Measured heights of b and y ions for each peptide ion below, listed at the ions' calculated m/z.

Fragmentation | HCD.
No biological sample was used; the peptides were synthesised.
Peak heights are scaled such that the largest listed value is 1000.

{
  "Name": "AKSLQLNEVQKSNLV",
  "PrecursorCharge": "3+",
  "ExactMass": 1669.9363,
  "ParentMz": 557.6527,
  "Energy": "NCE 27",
  "mz": [118.086,200.139,231.170,264.661,287.171,321.203,344.703,345.213,378.224,394.237,400.255,432.245,442.745,492.280,515.780,528.314,556.309,560.340,572.322,620.356,636.351,641.398,663.872,688.399,720.894,755.441,777.436,787.467,884.484,916.510,983.552,1030.553,1111.611],
  "rel_int": [600,184,148,37,33,28,29,11,77,75,65,9,294,44,16,245,43,194,41,32,25,209,109,628,1000,157,601,228,402,86,99,37,94],
  "ann": ["y1","b2","y2","b5²⁺","b3","b6²⁺","y6²⁺","y3","b7²⁺","y7²⁺","b4","y4","b8²⁺","b9²⁺","y9²⁺","b5","b10²⁺","y5","y10²⁺","b11²⁺","y11²⁺","b6","b12²⁺","y6","b13²⁺","b7","b14²⁺","y7","b8","y8","b9","y9","b10"]
}

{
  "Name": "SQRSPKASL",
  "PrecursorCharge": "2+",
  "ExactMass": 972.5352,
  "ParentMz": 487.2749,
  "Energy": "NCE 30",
  "mz": [132.102,216.098,219.134,278.646,290.171,342.693,372.199,378.212,418.266,421.728,459.231,515.319,556.284,602.351,684.379,755.416,758.452],
  "rel_int": [114,104,454,65,86,422,118,1000,47,931,185,73,42,39,606,380,73],
  "ann": ["y1","b2","y2","b5²⁺","y3","b6²⁺","b3","b7²⁺","y4","b8²⁺","b4","y5","b5","y6","b6","b7","y7"]
}

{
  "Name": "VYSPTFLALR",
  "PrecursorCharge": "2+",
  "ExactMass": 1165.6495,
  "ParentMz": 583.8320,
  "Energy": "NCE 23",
  "mz": [175.119,263.139,350.171,409.250,452.766,548.271,817.493,904.525,1067.588],
  "rel_int": [55,486,354,350,651,42,597,1000,62],
  "ann": ["y1","b2","b3","y7²⁺","y8²⁺","b5","y7","y8","y9"]
}

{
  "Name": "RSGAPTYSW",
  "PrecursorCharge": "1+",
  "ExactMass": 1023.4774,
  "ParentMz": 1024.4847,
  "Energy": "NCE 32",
  "mz": [205.097,244.140,372.199,653.293,733.363,820.395],
  "rel_int": [252,325,496,1000,317,748],
  "ann": ["y1","b2","b4","y5","b7","b8"]
}

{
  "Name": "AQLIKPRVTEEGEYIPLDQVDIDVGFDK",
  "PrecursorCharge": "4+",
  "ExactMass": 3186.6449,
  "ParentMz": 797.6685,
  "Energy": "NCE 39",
  "mz": [147.113,200.103,262.140,313.187,397.208,409.208,426.271,466.230,565.298,568.843,633.364,661.875,680.325,682.341,726.396,730.867,793.409,807.928,864.470,908.436,1007.504,1135.563,1140.615,1250.590,1451.785,1460.727,1614.849,1727.933],
  "rel_int": [222,1000,323,844,26,170,135,602,486,35,78,92,383,67,902,33,244,547,132,492,173,55,50,115,235,64,131,43],
  "ann": ["y1","b2","y2","b3","y7²⁺","y3","b4","y4","y5","b10²⁺","b11²⁺","b12²⁺","y6","y12²⁺","b13²⁺","y13²⁺","y7","b14²⁺","b15²⁺","y8","y9","y10","b20²⁺","y11","b13","y13","b14","b15"]
}

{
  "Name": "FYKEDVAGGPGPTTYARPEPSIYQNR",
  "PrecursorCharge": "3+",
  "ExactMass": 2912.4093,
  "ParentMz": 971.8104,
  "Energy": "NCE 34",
  "mz": [175.119,289.162,311.139,417.220,439.230,439.234,568.277,580.284,630.328,665.847,683.304,693.368,747.378,780.400,782.372,797.902,848.426,853.409,877.453,896.952,910.430,925.463,967.452,973.990,1002.500,1031.011,1066.530,1067.516,1103.548,1116.064,1121.526,1173.577,1238.099,1302.146],
  "rel_int": [117,20,56,19,48,48,168,40,15,27,134,17,45,14,64,30,15,42,256,78,16,67,21,459,297,914,1000,229,210,393,14,365,407,121],
  "ann": ["y1","y2","b2","y3","y7²⁺","b3","b4","y4","y10²⁺","y11²⁺","b5","y5","y12²⁺","y6","b6","y13²⁺","y14²⁺","b7","y7","y15²⁺","b8","y16²⁺","b9","y17²⁺","y18²⁺","y19²⁺","y20²⁺","b20²⁺","y9","y21²⁺","b11","y22²⁺","y23²⁺","y24²⁺"]
}

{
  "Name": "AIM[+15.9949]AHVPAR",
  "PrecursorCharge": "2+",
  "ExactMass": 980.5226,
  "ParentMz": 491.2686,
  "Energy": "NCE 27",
  "mz": [175.119,185.128,246.156,290.172,325.690,332.164,343.209,399.208,403.201,404.213,442.277,455.750,540.260,579.336,639.328,650.373,797.409,807.418],
  "rel_int": [112,244,24,147,58,319,685,1000,64,16,355,212,208,533,242,578,340,35],
  "ann": ["y1","b2","y2","y5²⁺","y6²⁺","b3","y3","y7²⁺","b4","b8²⁺","y4","y8²⁺","b5","y5","b6","y6","y7","b8"]
}

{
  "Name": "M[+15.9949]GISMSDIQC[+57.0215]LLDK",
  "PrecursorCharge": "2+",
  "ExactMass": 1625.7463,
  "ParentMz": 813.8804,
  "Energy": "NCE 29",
  "mz": [147.113,205.064,262.140,318.148,375.224,405.180,488.308,648.339,655.310,738.280,776.397,851.364,889.481,979.422,1004.508,1091.540,1222.581,1309.613],
  "rel_int": [262,298,419,708,363,128,206,400,188,74,338,52,272,64,338,1000,229,767],
  "ann": ["y1","b2","y2","b3","y3","b4","y4","y5","y11²⁺","b7","y6","b8","y7","b9","y8","y9","y10","y11"]
}

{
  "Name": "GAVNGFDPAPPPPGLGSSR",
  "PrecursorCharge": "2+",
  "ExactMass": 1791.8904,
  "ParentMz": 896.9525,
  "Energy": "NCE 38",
  "mz": [129.066,175.119,228.134,262.151,349.183,399.199,406.204,434.238,482.764,519.289,576.310,673.363,770.416,867.468,964.521,1035.558,1132.611,1247.638,1451.728],
  "rel_int": [10,40,43,8,12,14,51,110,170,24,30,138,305,303,1000,82,808,68,8],
  "ann": ["b2","y1","b3","y2","y3","b5","y4","y9²⁺","y10²⁺","y5","y6","y7","y8","y9","y10","y11","y12","y13","y15"]
}

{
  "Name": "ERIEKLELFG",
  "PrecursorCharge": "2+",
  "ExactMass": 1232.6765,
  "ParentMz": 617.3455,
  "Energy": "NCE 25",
  "mz": [223.108,286.151,328.690,336.192,385.232,399.235,449.753,465.234,506.295,528.278,552.824,578.318,579.830,656.373,706.413,769.457,835.456,898.499,948.540,1011.583],
  "rel_int": [312,57,8,119,46,35,181,37,932,211,302,16,1000,108,30,141,7,218,19,142],
  "ann": ["y2","b2","b5²⁺","y3","b6²⁺","b3","b7²⁺","y4","b8²⁺","b4","y9²⁺","y5","b9²⁺","b5","y6","b6","y7","b7","y8","b8"]
}

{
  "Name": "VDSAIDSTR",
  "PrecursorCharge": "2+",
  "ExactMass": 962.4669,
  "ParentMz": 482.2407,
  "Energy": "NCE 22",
  "mz": [175.119,215.103,276.167,296.158,302.135,331.677,363.199,373.172,375.193,432.707,478.226,486.256,591.310,601.283,662.347,688.315,749.379,864.406],
  "rel_int": [16,714,20,34,154,7,118,156,141,20,682,100,671,21,224,3,1000,337],
  "ann": ["y1","b2","y2","y5²⁺","b3","y6²⁺","y3","b4","y7²⁺","y8²⁺","y4","b5","y5","b6","y6","b7","y7","y8"]
}

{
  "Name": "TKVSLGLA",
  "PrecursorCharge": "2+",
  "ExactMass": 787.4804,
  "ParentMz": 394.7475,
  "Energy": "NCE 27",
  "mz": [203.139,230.150,260.160,293.682,329.218,350.224,373.245,416.250,460.277,529.334,586.356,687.440,699.440],
  "rel_int": [333,229,72,11,111,25,54,56,7,90,1000,53,258],
  "ann": ["y2","b2","y3","b6²⁺","b3","b7²⁺","y4","b4","y5","b5","b6","y7","b7"]
}

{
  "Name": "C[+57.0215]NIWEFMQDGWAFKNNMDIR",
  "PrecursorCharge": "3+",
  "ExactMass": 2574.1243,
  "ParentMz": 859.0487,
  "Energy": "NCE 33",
  "mz": [175.119,275.081,288.203,388.165,403.230,534.270,554.782,574.244,647.822,648.313,676.332,703.287,733.846,762.356,797.875,863.395,890.451,936.930,1001.451,1037.520,1086.958,1094.491,1108.557,1151.033,1294.636,1351.658,1466.685,1594.743],
  "rel_int": [135,1000,819,430,43,34,28,45,10,95,106,49,48,250,85,115,183,226,155,236,19,206,276,16,60,141,102,29],
  "ann": ["y1","b2","y2","b3","y3","y4","y9²⁺","b4","y10²⁺","y5","y11²⁺","b5","y12²⁺","y6","y13²⁺","y14²⁺","y7","y15²⁺","y16²⁺","y8","b17²⁺","y17²⁺","y9","y18²⁺","y10","y11","y12","y13"]
}